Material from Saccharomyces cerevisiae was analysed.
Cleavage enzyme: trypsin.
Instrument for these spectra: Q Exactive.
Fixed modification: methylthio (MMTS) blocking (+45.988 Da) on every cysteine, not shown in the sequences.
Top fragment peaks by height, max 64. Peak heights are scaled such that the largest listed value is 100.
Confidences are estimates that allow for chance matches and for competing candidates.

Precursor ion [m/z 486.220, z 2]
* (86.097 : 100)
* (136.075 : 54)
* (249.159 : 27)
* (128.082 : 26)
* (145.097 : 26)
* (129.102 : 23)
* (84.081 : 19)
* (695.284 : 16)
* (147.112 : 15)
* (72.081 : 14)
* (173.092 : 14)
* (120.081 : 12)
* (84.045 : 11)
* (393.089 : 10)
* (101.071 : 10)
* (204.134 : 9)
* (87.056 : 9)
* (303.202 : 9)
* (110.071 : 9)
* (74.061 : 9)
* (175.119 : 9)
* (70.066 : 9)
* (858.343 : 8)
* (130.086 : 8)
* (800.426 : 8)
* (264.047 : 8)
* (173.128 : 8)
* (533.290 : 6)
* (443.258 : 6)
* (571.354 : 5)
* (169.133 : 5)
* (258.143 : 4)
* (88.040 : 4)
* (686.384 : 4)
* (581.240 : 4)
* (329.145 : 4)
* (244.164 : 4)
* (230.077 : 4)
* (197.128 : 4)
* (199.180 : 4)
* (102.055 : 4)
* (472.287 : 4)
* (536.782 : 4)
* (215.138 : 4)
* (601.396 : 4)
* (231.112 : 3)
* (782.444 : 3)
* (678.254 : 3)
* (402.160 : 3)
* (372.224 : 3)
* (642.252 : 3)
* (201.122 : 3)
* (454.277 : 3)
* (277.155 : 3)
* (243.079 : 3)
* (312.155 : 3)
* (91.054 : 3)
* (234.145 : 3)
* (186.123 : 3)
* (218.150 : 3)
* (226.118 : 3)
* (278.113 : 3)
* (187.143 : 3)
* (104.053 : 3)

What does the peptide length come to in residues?
Its length is 8 residues.

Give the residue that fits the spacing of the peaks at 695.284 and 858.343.
That is a gap of 163.059, so it matches tyrosine (Y) (residue mass 163.063).

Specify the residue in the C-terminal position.
K = lysine.

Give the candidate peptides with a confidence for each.
#1 LYNCEVGK: confident

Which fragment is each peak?
72.081 (V immonium); 84.045 (E-H2O immonium); 84.081 (K-NH3 immonium); 86.097 (L/I immonium); 87.056 (N immonium); 102.055 (E immonium); 129.102 (y1-H2O); 130.086 (y1-NH3); 136.075 (Y immonium); 147.112 (y1); 186.123 (y2-H2O); 204.134 (y2); 249.159 (a2); 264.047 (NC internal); 277.155 (b2); 278.113 (YN internal); 303.202 (y3); 393.089 (NCE internal); 581.240 (y5); 678.254 (y6-NH3); 695.284 (y6); 858.343 (y7)

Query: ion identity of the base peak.
That's L/I immonium at m/z 86.097, in other words the immonium ion of leucine or isoleucine.